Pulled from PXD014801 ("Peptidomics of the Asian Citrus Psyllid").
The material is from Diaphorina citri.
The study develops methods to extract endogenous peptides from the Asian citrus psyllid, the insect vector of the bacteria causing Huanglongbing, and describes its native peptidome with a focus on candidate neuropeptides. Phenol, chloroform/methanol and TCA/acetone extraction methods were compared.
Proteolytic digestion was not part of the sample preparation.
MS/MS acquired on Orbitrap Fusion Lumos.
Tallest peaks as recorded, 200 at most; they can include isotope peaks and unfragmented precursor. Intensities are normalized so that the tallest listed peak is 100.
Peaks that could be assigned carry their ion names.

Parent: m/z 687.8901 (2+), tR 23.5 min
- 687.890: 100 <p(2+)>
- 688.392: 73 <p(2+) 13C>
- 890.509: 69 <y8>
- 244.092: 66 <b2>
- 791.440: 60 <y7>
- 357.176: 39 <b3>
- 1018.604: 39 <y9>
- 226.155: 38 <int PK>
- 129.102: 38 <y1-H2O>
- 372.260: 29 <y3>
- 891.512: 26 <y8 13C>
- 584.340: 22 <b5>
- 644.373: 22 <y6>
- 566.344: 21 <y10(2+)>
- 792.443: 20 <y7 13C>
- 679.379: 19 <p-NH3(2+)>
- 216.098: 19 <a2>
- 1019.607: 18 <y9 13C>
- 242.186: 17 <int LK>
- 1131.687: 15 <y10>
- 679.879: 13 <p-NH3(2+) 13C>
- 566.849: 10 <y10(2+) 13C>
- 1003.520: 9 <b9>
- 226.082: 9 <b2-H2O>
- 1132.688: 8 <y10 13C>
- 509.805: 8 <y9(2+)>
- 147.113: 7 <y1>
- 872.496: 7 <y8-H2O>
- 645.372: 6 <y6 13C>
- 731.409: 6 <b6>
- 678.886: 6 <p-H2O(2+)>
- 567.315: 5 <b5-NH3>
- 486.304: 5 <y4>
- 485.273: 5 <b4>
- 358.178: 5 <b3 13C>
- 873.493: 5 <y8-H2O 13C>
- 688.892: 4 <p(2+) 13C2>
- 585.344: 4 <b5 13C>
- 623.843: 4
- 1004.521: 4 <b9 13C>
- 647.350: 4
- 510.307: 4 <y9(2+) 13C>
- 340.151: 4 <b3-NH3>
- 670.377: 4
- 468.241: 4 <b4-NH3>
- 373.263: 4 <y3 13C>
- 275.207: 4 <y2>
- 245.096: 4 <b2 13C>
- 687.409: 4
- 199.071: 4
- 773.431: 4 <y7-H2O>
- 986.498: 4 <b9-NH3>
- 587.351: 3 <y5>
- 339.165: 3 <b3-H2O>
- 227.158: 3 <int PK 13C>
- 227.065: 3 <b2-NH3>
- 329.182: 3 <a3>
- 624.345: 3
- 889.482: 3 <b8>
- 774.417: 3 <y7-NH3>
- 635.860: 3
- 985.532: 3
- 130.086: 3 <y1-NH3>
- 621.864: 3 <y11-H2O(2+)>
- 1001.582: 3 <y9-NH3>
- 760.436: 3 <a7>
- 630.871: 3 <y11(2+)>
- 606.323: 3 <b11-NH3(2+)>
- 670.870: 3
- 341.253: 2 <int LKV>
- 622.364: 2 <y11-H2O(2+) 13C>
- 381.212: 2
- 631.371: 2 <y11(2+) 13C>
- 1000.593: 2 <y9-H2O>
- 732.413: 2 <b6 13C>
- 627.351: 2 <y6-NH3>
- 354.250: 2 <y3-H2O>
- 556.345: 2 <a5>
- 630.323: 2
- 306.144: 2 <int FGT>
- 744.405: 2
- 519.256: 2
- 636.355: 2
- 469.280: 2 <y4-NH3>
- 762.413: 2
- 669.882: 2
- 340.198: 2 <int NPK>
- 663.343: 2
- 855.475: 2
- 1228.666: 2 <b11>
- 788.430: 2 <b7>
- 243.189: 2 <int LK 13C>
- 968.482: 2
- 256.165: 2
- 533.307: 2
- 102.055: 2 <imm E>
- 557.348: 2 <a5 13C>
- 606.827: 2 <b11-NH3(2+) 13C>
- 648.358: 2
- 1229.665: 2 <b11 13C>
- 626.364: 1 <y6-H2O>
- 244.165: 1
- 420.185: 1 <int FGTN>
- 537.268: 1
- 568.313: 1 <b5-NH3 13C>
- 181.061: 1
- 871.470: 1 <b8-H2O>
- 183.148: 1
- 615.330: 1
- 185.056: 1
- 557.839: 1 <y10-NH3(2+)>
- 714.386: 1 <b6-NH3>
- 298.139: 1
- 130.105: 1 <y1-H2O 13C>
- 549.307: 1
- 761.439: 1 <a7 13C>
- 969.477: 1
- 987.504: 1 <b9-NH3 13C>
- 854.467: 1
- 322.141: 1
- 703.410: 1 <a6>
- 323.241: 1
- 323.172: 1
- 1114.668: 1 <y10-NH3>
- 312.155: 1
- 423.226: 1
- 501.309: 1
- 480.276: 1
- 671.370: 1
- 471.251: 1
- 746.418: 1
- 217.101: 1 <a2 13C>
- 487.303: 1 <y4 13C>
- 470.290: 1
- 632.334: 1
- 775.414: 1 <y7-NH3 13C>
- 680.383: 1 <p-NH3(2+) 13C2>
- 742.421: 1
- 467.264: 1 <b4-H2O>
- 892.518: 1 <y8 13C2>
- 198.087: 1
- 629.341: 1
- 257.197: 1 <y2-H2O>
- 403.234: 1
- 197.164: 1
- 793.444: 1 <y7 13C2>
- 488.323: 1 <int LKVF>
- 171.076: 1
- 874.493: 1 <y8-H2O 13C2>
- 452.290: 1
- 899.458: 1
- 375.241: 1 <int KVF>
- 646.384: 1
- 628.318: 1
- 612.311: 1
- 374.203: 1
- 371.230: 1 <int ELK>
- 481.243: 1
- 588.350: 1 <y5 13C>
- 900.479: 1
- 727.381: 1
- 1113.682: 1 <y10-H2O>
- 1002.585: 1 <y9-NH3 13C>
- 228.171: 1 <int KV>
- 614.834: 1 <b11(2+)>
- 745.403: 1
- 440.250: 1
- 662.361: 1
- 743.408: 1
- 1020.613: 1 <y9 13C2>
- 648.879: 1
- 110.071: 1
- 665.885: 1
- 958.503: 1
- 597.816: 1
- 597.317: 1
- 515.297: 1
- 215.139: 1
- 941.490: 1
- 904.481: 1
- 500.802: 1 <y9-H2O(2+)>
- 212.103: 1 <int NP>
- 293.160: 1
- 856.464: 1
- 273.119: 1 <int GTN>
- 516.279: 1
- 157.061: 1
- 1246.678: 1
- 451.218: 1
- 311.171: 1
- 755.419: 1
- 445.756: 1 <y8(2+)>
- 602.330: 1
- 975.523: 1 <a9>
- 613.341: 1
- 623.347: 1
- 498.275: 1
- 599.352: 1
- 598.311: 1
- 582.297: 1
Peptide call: NELKVFGTNPKK
Estimated confidence: high, 99%
PTMs: none
Molecular formula: C62H103N17O18
Monoisotopic mass: 1373.7667 Da
Protein: Probable 4-coumarate--CoA ligase 1 (LOC103505627, A0A3Q0IPY3)
Order not shown by the fragments: none